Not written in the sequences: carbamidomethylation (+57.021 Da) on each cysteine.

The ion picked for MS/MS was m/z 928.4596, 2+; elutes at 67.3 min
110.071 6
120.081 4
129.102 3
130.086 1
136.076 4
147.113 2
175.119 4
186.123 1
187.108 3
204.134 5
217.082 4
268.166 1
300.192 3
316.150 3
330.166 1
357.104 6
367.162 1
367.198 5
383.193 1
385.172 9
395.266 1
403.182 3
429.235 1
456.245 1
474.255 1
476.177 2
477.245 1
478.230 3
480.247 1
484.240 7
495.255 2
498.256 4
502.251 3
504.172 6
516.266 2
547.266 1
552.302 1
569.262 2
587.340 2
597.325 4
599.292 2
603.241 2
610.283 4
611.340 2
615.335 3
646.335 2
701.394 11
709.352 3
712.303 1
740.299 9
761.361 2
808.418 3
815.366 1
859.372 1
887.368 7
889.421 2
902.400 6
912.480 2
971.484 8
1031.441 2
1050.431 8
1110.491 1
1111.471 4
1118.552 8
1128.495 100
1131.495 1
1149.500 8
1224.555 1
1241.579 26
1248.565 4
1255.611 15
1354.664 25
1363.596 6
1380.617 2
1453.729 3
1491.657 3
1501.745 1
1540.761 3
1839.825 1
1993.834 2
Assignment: TDVSVLLPESSENYFR
Confidence: 99%
Formula: C82H126N20O29 | Calculated mass: 1854.9000 Da | Error: +2.5 ppm | Explained intensity: 56% | Precursor neutral mass: 1854.905 Da | Stretches of unproven order: T1-D2, S11-E12, N13-F15
Annotation: {"y9": 1128.495, "y10": 1241.579, "y11": 1354.664, "b4-H2O": 385.172, "b5-H2O": 484.240, "y7": 902.400, "imm. F": 120.081, "imm. Y": 136.076, "y9-NH3": 1111.471, "b6-H2O": 597.325, "b2": 217.082, "y1": 175.119, "b6": 615.335, "y13": 1540.761, "y12": 1453.729, "b4": 403.182, "b5": 502.251, "internal VS": 187.108, "b3": 316.150, "internal SVL": 300.192, "y4": 599.292, "y8": 1031.441, "a6": 587.340, "y6": 815.366, "y9-H2O": 1110.491, "y10-NH3": 1224.555, "a5": 474.255}

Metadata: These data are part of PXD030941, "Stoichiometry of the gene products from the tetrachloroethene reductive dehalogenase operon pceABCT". The enzyme used for digestion was trypsin. The instrument was Orbitrap Exploris 480.